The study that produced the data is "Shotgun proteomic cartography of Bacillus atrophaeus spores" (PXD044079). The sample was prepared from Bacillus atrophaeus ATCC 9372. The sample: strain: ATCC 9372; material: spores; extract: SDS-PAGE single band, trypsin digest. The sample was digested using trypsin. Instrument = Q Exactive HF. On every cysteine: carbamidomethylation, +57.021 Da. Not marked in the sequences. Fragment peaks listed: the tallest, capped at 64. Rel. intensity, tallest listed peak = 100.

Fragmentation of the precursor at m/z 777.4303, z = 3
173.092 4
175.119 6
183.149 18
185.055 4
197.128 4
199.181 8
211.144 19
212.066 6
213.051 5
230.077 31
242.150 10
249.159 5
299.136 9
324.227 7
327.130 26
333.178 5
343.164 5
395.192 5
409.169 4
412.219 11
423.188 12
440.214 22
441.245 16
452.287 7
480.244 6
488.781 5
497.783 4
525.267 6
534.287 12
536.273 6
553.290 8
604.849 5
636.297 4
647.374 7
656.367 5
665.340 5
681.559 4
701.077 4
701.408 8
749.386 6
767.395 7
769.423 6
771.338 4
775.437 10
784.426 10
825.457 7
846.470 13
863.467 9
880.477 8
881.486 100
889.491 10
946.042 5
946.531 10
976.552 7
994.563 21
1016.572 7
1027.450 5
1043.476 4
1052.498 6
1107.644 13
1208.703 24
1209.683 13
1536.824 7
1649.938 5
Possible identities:
#1 DNPLLQLDNVTLLPHIGSATAK - 99%
Modifications: none
Molecular formula: C103H172N28O33
Calculated monoisotopic mass: 2329.2642 Da
Precursor mass error: +2.1 ppm
Share of listed intensity explained: 74%
Backbone bonds with an ion: 13 of 21
Protein match: 2-hydroxyacid dehydrogenase (BATR1942_15240, A0ABN3ZEP6)
Protein positions: 273-294
Stretches of unproven order: D1-N2, D8-V10, G17-K22
Peak assignments: 534.287 y6, 647.374 y7, 784.426 y8, 881.486 y9, 441.245 y9^2, 994.563 y10, 497.783 y10^2, 1107.644 y11, 1208.703 y12, 604.849 y12^2, 1536.824 y15, 1649.938 y16, 825.457 y16^2, 889.491 y17^2, 946.042 y18^2, 230.077 b2, 327.130 b3, 440.214 b4, 553.290 b5, 767.395 y8-NH3, 863.467 y9-H2O, 976.552 y10-H2O, 488.781 y10-H2O^2, 880.477 y17-H2O^2, 212.066 b2-H2O, 213.051 b2-NH3, 423.188 b4-NH3, 536.273 b5-NH3, 299.136 a3, 412.219 a4, 173.092 internal AT, 183.149 internal PL-CO, 211.144 internal PL, 242.150 internal LQ, 324.227 internal PLL, 452.287 internal PLLQ